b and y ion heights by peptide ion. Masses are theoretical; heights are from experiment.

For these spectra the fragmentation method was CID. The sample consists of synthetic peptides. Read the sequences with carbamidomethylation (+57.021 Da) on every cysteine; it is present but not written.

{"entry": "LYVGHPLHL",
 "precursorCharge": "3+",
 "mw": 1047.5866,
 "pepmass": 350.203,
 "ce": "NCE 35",
 "mz": [240.152, 277.155, 285.655, 308.682, 337.193, 386.727, 459.253, 468.259, 479.298],
 "relInt": [3.0, 15.0, 1.0, 3.0, 7.0, 100.0, 3.0, 28.0, 3.0],
 "ion": ["y(4)^2+", "b(2)", "b(5)^2+", "y(5)^2+", "y(6)^2+", "y(7)^2+", "b(8)^2+", "y(8)^2+", "y(4)"]}

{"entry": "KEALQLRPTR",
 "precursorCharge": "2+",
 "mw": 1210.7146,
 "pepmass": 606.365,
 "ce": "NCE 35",
 "mz": [175.119, 258.145, 329.182, 373.219, 442.266, 468.785, 477.796, 519.309, 529.320, 542.317, 570.325, 642.405, 683.409, 770.463, 839.510, 883.547, 954.584, 1037.610, 1083.627],
 "relInt": [3.0, 2.0, 2.0, 13.0, 3.0, 2.0, 100.0, 6.0, 13.0, 13.0, 5.0, 2.0, 6.0, 2.0, 12.0, 1.0, 2.0, 6.0, 3.0],
 "ion": ["y(1)", "b(2)", "b(3)", "y(3)", "b(4)", "b(8)^2+", "y(8)^2+", "b(9)^2+", "y(4)", "y(9)^2+", "b(5)", "y(5)", "b(6)", "y(6)", "b(7)", "y(7)", "y(8)", "b(9)", "y(9)"]}

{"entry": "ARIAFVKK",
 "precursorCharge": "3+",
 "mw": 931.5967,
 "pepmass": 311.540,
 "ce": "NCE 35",
 "mz": [147.113, 171.118, 187.642, 206.637, 228.146, 261.176, 275.208, 280.171, 296.694, 329.705, 341.230, 353.237, 374.276, 393.753, 412.267, 431.287, 521.345, 559.335],
 "relInt": [5.0, 1.0, 4.0, 2.0, 10.0, 16.0, 13.0, 4.0, 6.0, 2.0, 13.0, 3.0, 100.0, 2.0, 27.0, 21.0, 16.0, 9.0],
 "ion": ["y(1)", "b(3)^2+", "y(3)^2+", "b(4)^2+", "b(2)", "y(4)^2+", "y(2)", "b(5)^2+", "y(5)^2+", "b(6)^2+", "b(3)", "y(6)^2+", "y(3)", "b(7)^2+", "b(4)", "y(7)^2+", "y(4)", "b(5)"]}

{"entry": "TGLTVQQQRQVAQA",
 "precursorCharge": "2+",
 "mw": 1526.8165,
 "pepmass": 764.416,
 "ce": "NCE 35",
 "mz": [272.160, 289.151, 373.208, 388.219, 472.277, 516.278, 528.781, 570.810, 600.335, 620.344, 628.839, 655.862, 672.379, 685.381, 719.892, 728.394, 800.437, 856.452, 928.496, 1012.553, 1056.554, 1140.612, 1155.623, 1239.680, 1310.718],
 "relInt": [1.0, 6.0, 1.0, 2.0, 2.0, 3.0, 2.0, 4.0, 4.0, 14.0, 2.0, 27.0, 8.0, 2.0, 100.0, 5.0, 5.0, 4.0, 6.0, 7.0, 11.0, 7.0, 2.0, 29.0, 27.0],
 "ion": ["b(3)", "y(3)", "b(4)", "y(4)", "b(5)", "y(5)", "y(9)^2+", "b(10)^2+", "b(6)", "b(11)^2+", "y(11)^2+", "b(12)^2+", "y(6)", "y(12)^2+", "b(13)^2+", "b(7)", "y(7)", "b(8)", "y(8)", "b(9)", "y(9)", "b(10)", "y(10)", "b(11)", "b(12)"]}

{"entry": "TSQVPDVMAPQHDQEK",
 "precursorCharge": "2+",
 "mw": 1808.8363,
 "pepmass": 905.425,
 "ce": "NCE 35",
 "mz": [317.146, 404.214, 416.214, 519.241, 591.782, 628.294, 656.300, 697.822, 727.362, 747.356, 784.358, 811.386, 832.373, 854.902, 858.403, 881.411, 929.440, 952.448, 1083.489, 1154.551, 1182.557, 1291.610, 1297.584, 1394.637, 1406.637, 1493.705, 1534.695],
 "relInt": [5.0, 2.0, 11.0, 3.0, 1.0, 3.0, 4.0, 49.0, 6.0, 12.0, 1.0, 4.0, 4.0, 1.0, 7.0, 49.0, 7.0, 28.0, 24.0, 2.0, 15.0, 3.0, 5.0, 100.0, 5.0, 3.0, 2.0],
 "ion": ["b(3)", "y(3)", "b(4)", "y(4)", "y(10)^2+", "b(6)", "y(5)", "y(12)^2+", "b(7)", "y(13)^2+", "y(6)", "y(14)^2+", "b(15)^2+", "y(15)^2+", "b(8)", "y(7)", "b(9)", "y(8)", "y(9)", "b(11)", "y(10)", "b(12)", "y(11)", "y(12)", "b(13)", "y(13)", "b(14)"]}

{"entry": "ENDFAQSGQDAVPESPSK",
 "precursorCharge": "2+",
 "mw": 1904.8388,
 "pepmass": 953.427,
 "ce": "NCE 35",
 "mz": [331.198, 418.230, 577.225, 644.325, 705.284, 743.393, 774.370, 792.316, 814.430, 929.457, 977.396, 1057.516, 1092.423, 1114.537, 1163.460, 1201.570, 1262.528, 1329.628, 1400.665, 1488.624, 1575.656],
 "relInt": [3.0, 7.0, 1.0, 100.0, 2.0, 5.0, 3.0, 2.0, 2.0, 3.0, 1.0, 2.0, 1.0, 4.0, 2.0, 6.0, 40.0, 2.0, 2.0, 1.0, 2.0],
 "ion": ["y(3)", "y(4)", "b(5)", "y(6)", "b(6)", "y(7)", "y(15)^2+", "b(7)", "y(8)", "y(9)", "b(9)", "y(10)", "b(10)", "y(11)", "b(11)", "y(12)", "b(12)", "y(13)", "y(14)", "b(14)", "b(15)"]}

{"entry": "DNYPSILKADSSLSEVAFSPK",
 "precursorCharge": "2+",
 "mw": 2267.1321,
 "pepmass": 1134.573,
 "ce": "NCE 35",
 "mz": [331.198, 393.140, 478.266, 490.193, 549.303, 559.280, 577.225, 602.796, 648.372, 669.333, 690.309, 702.854, 733.380, 746.370, 777.414, 789.922, 803.393, 810.891, 846.464, 860.425, 864.446, 889.980, 895.944, 931.488, 938.507, 969.478, 977.530, 1002.525, 1012.994, 1020.038, 1061.521, 1064.562, 1077.060, 1117.552, 1151.594, 1204.584, 1266.621, 1291.616, 1337.658, 1404.701, 1465.753, 1491.733, 1578.837, 1620.775, 1691.921, 1719.844, 1778.953, 1790.881, 1876.006, 1937.949],
 "relInt": [3.0, 3.0, 6.0, 1.0, 12.0, 2.0, 2.0, 2.0, 8.0, 2.0, 5.0, 2.0, 4.0, 2.0, 8.0, 4.0, 9.0, 1.0, 5.0, 3.0, 14.0, 4.0, 2.0, 5.0, 85.0, 2.0, 9.0, 17.0, 9.0, 32.0, 2.0, 13.0, 97.0, 49.0, 42.0, 3.0, 46.0, 4.0, 100.0, 6.0, 69.0, 4.0, 65.0, 9.0, 7.0, 11.0, 9.0, 9.0, 10.0, 13.0],
 "ion": ["y(3)", "b(3)", "y(4)", "b(4)", "y(5)", "b(10)^2+", "b(5)", "b(11)^2+", "y(6)", "y(13)^2+", "b(6)", "b(13)^2+", "y(14)^2+", "b(14)^2+", "y(7)", "y(15)^2+", "b(7)", "b(15)^2+", "y(16)^2+", "b(16)^2+", "y(8)", "y(17)^2+", "b(17)^2+", "b(8)", "y(18)^2+", "b(18)^2+", "y(9)", "b(9)", "b(19)^2+", "y(19)^2+", "b(20)^2+", "y(10)", "y(20)^2+", "b(10)", "y(11)", "b(11)", "y(12)", "b(12)", "y(13)", "b(13)", "y(14)", "b(14)", "y(15)", "b(15)", "y(16)", "b(16)", "y(17)", "b(17)", "y(18)", "b(18)"]}

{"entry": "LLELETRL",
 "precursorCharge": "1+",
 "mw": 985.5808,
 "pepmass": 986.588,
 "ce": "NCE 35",
 "mz": [356.218, 389.251, 469.302, 518.293, 598.345, 631.377, 699.392, 760.420, 855.493, 873.504],
 "relInt": [4.0, 20.0, 2.0, 7.0, 2.0, 31.0, 2.0, 2.0, 25.0, 100.0],
 "ion": ["b(3)", "y(3)", "b(4)", "y(4)", "b(5)", "y(5)", "b(6)", "y(6)", "b(7)", "y(7)"]}

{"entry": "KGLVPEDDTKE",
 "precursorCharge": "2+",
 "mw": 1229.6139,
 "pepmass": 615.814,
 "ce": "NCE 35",
 "mz": [186.124, 276.155, 299.208, 370.203, 377.203, 398.276, 492.230, 495.329, 542.288, 551.767, 607.257, 624.372, 739.398, 833.352, 854.425, 932.421, 955.473, 1045.505, 1083.568, 1102.526],
 "relInt": [1.0, 6.0, 3.0, 10.0, 46.0, 90.0, 12.0, 1.0, 10.0, 12.0, 39.0, 5.0, 18.0, 100.0, 96.0, 7.0, 46.0, 2.0, 9.0, 23.0],
 "ion": ["b(2)", "y(2)", "b(3)", "b(7)^2+", "y(3)", "b(4)", "y(4)", "b(5)", "b(10)^2+", "y(10)^2+", "y(5)", "b(6)", "b(7)", "y(7)", "b(8)", "y(8)", "b(9)", "y(9)", "b(10)", "y(10)"]}

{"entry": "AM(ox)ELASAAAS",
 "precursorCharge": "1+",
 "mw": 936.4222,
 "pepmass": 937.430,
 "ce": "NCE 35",
 "mz": [348.122, 461.206, 477.230, 590.314, 619.276, 690.313, 719.357, 761.350, 832.387],
 "relInt": [1.0, 5.0, 2.0, 1.0, 3.0, 34.0, 8.0, 35.0, 100.0],
 "ion": ["b(3)", "b(4)", "y(6)", "y(7)", "b(6)", "b(7)", "y(8)", "b(8)", "b(9)"]}

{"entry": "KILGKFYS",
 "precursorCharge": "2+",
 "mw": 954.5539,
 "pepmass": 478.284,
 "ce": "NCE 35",
 "mz": [242.186, 269.113, 355.270, 412.292, 414.237, 416.182, 425.763, 540.387, 544.277, 601.298, 687.455, 714.382, 827.466, 850.519],
 "relInt": [11.0, 8.8, 13.2, 54.9, 6.6, 3.3, 49.4, 16.5, 3.3, 28.6, 7.7, 100.0, 69.2, 5.5],
 "ion": ["b(2)", "y(2)", "b(3)", "b(4)", "y(7)^2+", "y(3)", "b(7)^2+", "b(5)", "y(4)", "y(5)", "b(6)", "y(6)", "y(7)", "b(7)"]}

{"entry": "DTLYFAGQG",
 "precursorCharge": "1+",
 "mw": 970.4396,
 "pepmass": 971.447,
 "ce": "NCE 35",
 "mz": [479.225, 493.229, 640.298, 642.288, 711.335, 755.372, 768.356, 896.415],
 "relInt": [12.0, 4.0, 22.0, 11.0, 52.0, 5.0, 26.0, 100.0],
 "ion": ["y(5)", "b(4)", "b(5)", "y(6)", "b(6)", "y(7)", "b(7)", "b(8)"]}